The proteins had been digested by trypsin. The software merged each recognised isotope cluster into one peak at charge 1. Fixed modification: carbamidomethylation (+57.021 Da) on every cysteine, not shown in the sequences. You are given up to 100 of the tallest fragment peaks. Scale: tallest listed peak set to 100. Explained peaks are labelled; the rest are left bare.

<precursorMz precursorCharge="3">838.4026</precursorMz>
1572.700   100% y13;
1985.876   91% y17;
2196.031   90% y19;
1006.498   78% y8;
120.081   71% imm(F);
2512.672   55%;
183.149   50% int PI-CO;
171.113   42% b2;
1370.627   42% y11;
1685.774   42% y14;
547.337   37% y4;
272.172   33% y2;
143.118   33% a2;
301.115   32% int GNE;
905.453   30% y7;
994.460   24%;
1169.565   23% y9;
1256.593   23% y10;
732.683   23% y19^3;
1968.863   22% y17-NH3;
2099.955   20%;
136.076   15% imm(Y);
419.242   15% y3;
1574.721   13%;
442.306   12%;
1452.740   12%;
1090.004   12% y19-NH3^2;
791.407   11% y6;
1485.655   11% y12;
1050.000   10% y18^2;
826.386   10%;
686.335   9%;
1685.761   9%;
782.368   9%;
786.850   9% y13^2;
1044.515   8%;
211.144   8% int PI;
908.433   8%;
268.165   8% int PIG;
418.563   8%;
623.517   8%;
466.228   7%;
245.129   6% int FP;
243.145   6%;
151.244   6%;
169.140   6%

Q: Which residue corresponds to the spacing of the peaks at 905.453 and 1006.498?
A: Measured gap 101.045 versus residue mass 101.048: a match to threonine (T).

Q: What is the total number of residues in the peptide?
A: 22 residues in total.

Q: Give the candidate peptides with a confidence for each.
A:
1. AVFPIGNEISDNSYTNEDKFPR (confidence 99%)